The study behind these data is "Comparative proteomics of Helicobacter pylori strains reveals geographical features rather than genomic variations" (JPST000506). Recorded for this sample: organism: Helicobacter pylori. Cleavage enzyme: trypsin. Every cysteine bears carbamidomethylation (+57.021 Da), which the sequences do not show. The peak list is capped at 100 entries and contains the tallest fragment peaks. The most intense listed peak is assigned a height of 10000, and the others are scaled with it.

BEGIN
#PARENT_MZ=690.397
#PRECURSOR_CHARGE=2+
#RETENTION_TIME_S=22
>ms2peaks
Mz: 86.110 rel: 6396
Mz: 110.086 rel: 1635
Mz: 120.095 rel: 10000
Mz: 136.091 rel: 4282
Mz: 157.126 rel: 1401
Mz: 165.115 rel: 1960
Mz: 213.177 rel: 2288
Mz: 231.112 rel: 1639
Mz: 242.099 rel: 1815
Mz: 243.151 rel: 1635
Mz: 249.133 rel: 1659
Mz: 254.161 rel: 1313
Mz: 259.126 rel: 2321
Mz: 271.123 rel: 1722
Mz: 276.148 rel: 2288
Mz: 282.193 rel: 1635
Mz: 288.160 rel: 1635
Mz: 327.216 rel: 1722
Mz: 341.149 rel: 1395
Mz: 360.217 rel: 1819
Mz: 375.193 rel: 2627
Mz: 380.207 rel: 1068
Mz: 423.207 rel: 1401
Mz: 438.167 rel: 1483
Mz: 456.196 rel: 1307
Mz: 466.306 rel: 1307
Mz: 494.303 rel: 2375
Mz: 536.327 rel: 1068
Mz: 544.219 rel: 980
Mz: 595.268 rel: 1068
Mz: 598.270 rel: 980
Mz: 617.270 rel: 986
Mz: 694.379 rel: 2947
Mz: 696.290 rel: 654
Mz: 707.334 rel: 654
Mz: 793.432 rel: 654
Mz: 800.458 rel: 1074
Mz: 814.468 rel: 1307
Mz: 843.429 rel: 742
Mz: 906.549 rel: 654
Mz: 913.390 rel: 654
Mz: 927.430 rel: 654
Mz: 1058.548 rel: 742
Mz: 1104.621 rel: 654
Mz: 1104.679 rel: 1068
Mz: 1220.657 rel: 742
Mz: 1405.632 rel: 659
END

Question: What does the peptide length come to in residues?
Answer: Peptide length = 12 residues.

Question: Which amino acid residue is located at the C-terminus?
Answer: Lysine (K)

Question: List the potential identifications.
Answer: {"FQVVLVASLFEK": "99%"}

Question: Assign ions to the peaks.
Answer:
mz,ion
259.126,y2-NH3
276.148,y2
375.193,b3
423.207,y3
494.303,y9-H2O²⁺
536.327,y4
694.379,y6
793.432,y7
906.549,y8
1104.621,b10
1104.679,y10

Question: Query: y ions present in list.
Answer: y2, y3, y4, y6, y7, y8 and y10.

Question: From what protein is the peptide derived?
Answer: N-carbamoylputrescine amidase (C2842_03870, A0A0L0PBC8, Helicobacter pylori), residues 79 to 90 (not unique: other genes encoding it, 6).